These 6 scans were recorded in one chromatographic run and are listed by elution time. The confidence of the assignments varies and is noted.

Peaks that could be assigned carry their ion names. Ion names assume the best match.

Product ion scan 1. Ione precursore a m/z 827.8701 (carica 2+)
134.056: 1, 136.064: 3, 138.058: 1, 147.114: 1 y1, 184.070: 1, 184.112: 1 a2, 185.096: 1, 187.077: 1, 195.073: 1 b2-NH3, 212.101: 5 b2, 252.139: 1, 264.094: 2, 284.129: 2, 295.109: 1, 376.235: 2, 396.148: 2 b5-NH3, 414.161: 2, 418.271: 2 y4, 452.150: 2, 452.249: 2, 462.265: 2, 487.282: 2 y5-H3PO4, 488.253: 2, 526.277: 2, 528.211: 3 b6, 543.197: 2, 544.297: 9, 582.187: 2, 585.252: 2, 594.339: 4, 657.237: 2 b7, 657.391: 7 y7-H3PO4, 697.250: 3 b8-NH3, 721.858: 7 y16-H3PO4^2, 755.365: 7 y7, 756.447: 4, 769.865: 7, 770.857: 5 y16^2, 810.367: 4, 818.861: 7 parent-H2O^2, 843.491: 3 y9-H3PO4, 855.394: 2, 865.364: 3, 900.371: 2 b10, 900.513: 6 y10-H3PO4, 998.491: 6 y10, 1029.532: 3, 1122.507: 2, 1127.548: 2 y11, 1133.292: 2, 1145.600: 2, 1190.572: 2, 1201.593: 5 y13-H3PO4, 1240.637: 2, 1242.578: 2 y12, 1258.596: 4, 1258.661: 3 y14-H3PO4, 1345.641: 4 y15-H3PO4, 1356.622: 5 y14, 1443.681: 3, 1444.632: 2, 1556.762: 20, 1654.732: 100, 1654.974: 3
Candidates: {"NPSGGDEGSVLGS(+79.97)GTLK": 0.95}

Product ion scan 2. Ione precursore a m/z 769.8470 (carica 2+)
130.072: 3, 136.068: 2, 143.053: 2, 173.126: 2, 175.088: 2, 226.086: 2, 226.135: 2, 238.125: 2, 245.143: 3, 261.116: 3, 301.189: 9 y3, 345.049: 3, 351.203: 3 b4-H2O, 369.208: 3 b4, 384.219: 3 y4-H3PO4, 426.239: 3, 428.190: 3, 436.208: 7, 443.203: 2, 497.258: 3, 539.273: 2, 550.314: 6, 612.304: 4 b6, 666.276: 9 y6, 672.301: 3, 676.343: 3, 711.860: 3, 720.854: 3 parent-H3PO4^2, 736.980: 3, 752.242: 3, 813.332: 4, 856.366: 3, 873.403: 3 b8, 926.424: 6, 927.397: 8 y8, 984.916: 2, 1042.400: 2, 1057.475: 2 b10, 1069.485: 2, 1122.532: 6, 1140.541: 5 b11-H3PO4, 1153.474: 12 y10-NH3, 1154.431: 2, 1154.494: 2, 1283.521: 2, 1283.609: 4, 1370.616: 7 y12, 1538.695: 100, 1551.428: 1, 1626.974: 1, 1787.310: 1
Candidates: {"APSIQDNFPST(+79.97)PGK": 0.80, "APSIQDNFPS(+79.97)TPGK": 0.10}

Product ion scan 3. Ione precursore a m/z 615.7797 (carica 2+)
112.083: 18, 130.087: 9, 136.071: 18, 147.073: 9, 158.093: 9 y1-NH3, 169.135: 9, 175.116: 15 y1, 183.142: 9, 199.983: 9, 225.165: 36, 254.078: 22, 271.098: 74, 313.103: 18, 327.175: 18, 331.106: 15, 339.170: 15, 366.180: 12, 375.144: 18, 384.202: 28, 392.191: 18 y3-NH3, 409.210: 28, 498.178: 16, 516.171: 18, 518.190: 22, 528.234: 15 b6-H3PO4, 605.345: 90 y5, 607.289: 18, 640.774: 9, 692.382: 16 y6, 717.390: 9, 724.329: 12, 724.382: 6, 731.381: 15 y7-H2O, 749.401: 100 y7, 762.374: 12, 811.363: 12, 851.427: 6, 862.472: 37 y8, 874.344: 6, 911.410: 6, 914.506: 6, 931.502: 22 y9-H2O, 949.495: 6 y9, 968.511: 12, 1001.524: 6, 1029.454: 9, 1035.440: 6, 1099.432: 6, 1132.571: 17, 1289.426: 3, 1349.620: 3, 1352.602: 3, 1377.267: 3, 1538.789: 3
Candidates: {"S(+79.97)NSLGSPVFSR": 0.75, "SNS(+79.97)LGSPVFSR": 0.20}

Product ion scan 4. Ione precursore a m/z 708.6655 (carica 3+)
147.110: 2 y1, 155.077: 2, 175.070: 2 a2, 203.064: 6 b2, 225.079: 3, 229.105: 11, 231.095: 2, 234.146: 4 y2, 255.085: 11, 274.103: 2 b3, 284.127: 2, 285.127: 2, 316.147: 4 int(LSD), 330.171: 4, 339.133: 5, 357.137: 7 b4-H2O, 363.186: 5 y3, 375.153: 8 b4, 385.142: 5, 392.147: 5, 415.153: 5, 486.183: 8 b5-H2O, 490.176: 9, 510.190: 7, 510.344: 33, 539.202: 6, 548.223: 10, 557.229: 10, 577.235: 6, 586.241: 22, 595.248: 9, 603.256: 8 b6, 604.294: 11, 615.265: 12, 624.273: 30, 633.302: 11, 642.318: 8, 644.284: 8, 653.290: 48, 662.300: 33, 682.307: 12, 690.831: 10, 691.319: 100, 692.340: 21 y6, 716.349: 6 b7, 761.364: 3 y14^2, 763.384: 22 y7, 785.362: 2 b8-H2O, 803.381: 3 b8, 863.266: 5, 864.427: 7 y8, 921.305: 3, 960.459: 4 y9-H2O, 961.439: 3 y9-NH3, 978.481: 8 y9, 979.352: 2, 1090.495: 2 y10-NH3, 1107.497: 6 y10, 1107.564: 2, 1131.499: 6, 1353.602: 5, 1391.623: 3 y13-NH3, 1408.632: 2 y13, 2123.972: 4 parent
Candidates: {"SDATEVLSDVENTASELESK": 0.99}

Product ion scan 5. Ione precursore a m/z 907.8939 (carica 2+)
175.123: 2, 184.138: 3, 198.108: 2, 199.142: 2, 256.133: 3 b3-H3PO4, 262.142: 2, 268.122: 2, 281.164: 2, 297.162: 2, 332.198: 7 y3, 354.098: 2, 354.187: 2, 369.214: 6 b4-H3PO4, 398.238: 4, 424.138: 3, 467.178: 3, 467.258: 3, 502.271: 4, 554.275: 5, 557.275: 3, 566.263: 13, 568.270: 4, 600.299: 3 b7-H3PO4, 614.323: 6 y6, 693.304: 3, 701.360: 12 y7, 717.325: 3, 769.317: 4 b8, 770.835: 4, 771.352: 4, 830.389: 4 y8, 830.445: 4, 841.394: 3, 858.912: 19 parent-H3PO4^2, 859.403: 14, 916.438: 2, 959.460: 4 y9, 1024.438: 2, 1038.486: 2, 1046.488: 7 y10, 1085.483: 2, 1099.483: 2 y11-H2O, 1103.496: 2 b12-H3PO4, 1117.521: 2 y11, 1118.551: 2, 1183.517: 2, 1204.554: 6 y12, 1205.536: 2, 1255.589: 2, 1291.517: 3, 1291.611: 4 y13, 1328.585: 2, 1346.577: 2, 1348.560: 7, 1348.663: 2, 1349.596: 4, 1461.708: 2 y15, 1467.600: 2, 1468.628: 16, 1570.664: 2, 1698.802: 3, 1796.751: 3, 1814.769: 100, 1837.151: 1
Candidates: {"S(+79.97)VSLGSSASEESGPQQGK": 0.55, "SVS(+79.97)LGSSASEESGPQQGK": 0.35, "SVSLGS(+79.97)SASEESGPQQGK": 0.10}

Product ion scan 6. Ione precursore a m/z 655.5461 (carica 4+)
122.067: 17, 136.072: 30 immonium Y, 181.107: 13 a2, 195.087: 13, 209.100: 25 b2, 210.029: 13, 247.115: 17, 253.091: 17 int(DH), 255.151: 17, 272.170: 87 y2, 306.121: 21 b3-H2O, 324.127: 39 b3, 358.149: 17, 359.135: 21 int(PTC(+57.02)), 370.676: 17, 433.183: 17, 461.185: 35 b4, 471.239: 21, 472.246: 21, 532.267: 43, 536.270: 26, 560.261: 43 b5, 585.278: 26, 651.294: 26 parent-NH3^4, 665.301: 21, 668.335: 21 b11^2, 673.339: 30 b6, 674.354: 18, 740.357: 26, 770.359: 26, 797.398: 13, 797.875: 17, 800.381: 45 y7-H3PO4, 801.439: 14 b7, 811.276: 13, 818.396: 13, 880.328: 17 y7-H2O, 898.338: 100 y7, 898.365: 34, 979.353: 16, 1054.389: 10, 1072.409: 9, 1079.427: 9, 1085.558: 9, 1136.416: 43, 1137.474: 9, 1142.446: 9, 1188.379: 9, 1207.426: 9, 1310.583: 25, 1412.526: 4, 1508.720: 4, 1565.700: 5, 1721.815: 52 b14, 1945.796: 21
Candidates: {"HADHVLKEEYLEEQPTC(+57.02)ST(+79.97)PR": 0.65, "HADHVLKEEYLEEQPTC(+57.02)S(+79.97)TPR": 0.20, "none of these": 0.15}

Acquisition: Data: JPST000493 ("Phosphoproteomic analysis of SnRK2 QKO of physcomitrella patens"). Recorded for this sample: organism: Physcomitrella patens. The protease here was trypsin. Tandem mass spectra were obtained on TripleTOF 5600.